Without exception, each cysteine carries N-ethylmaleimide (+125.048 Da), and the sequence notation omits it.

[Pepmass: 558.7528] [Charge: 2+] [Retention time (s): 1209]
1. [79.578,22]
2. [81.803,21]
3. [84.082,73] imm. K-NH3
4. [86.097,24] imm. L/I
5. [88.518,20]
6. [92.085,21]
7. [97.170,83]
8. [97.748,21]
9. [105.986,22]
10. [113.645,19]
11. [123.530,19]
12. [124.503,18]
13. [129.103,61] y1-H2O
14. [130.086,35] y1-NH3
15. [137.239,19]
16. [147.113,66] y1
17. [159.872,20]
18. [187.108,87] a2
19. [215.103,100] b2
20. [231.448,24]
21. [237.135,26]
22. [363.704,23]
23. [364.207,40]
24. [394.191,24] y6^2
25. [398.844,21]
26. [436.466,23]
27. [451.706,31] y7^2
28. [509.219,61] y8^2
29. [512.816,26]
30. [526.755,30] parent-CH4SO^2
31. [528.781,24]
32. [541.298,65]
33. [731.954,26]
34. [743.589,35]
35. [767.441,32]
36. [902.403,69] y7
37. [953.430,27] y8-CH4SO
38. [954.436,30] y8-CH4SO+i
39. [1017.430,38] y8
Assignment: VDDNEM[Oxidation]LHK
Confidence in the match: 0.99
Chemical formula: C45H73N13O18S | Backbone bonds with an ion: 4 of 8 | Protein: Integrator complex assembly factor Brat1 (Brat1, Q9VDE8)

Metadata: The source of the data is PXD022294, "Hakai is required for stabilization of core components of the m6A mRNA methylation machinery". Organism of origin: Drosophila melanogaster. Experimental condition: strain: S2R+; material: cells; genotype: control knockdown (lacZ dsRNA). Digestion was done with trypsin. The spectra come from Q Exactive Plus, and fragmentation was by HCD.